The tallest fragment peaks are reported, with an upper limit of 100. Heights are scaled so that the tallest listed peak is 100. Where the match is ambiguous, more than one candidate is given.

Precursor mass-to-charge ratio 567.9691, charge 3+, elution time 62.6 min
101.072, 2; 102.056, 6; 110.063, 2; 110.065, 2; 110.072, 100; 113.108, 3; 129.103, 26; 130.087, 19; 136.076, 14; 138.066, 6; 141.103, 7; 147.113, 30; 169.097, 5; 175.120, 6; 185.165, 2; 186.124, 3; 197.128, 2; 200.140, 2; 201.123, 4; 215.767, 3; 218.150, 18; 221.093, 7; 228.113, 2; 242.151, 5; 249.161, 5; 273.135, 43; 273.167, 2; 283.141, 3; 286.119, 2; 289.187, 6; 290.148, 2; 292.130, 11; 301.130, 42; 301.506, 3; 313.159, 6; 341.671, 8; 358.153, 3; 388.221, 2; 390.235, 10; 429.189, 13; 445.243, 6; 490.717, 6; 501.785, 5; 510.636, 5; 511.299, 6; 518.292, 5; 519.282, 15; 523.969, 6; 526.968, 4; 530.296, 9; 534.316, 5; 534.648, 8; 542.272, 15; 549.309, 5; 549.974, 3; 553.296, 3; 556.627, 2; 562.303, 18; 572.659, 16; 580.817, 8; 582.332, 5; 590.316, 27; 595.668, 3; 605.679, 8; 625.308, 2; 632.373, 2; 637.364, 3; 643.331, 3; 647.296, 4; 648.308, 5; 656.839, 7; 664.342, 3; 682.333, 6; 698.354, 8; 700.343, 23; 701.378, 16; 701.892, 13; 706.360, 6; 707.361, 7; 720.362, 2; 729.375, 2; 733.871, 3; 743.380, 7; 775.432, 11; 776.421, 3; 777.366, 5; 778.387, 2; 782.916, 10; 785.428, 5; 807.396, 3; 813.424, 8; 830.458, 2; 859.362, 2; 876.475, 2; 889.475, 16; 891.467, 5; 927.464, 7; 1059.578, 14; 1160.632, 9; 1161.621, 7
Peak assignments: 147.113 y1, 218.150 y2, 289.187 y3, 390.235 y4, 519.282 y5, 590.316 y6, 775.432 y7, 388.221 y7²⁺, 889.475 y8, 445.243 y8²⁺, 501.785 y9²⁺, 1059.578 y10, 530.296 y10²⁺, 1160.632 y11, 580.817 y11²⁺, 637.364 y12²⁺, 701.378 y14²⁺, 782.916 y15²⁺, 301.130 b2, 358.153 b3, 429.189 b4, 542.272 b5, 643.331 b6, 700.343 b7, 813.424 b8, 927.464 b9, 656.839 b12²⁺, 707.361 b13²⁺, 778.387 b15²⁺, 129.103 y1-H2O, 130.087 y1-NH3, 200.140 y2-H2O, 201.123 y2-NH3, 625.308 b6-H2O, 313.159 b6-H2O²⁺, 682.333 b7-H2O, 341.671 b7-H2O²⁺, 698.354 b13-H2O²⁺, 733.871 b14-H2O²⁺, 273.135 a2, 785.428 a8, 562.303 precursor-NH3³⁺, 221.093 internal YG, 242.151 internal GAL, 292.130 internal YGA, 102.056 imm. E, 110.072 imm. H, 136.076 imm. Y
Sequences that fit:
1. HYGALTGLNK(+57.02)AETAAK	90%
Elemental formula: C74H120N22O24
Monoisotopic mass: 1700.8846 Da
Precursor error: +0.5 ppm
Explained intensity: 74%
Backbone bonds with an ion: 15 of 15
Protein match: Phosphoglycerate mutase 1 (PGAM1, Q5ZLN1)
Taxon: Gallus gallus
Measured neutral mass: 1700.885 Da
Stretches of unproven order: none

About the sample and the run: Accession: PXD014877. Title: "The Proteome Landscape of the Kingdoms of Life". Experimental condition: organism: Gallus gallus; fraction: high-pH fraction 7. Digestion enzyme: trypsin. Mass spectrometer Q Exactive, fragmentation HCD.